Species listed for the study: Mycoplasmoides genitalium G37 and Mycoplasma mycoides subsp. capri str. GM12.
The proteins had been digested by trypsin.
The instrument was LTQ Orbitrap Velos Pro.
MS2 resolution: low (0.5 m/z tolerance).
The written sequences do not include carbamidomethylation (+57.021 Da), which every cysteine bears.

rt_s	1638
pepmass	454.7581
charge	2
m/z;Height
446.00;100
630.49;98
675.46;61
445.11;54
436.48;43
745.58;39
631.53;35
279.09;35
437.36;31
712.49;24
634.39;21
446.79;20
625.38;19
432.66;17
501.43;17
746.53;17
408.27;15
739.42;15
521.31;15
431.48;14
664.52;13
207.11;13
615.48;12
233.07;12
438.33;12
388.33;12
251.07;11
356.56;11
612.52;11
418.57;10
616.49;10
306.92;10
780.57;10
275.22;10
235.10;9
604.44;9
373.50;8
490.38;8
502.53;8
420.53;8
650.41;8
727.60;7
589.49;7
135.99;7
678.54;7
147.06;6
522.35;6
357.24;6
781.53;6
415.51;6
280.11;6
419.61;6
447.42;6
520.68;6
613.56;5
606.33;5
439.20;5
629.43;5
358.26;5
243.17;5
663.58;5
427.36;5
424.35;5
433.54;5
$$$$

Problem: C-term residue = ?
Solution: The residue is lysine (K).

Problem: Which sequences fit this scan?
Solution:
1) YDELIKK - 0.99

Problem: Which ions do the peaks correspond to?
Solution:
* 147.06 = y1
* 251.07 = a2
* 275.22 = y2
* 279.09 = b2
* 388.33 = y3
* 408.27 = b3
* 446.00 = prec-H2O²⁺
* 501.43 = y4
* 502.53 = y4 13C
* 521.31 = b4
* 522.35 = b4 13C
* 612.52 = y5-H2O
* 630.49 = y5
* 631.53 = y5 13C
* 634.39 = b5
* 727.60 = y6-H2O
* 745.58 = y6
* 746.53 = y6 13C

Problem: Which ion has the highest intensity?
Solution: The m/z 446.00 peak is prec-H2O²⁺, meaning the whole peptide after loss of water.

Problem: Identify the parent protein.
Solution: Glucosamine-6-phosphate deaminase (nagB, Q6MSF4, Mycoplasma mycoides), residues 113 to 119 (other genes whose proteins hold it: 1).

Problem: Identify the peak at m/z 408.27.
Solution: The signal at m/z 408.27 is annotated b3: the first 3 residues (YDE), charge 1+.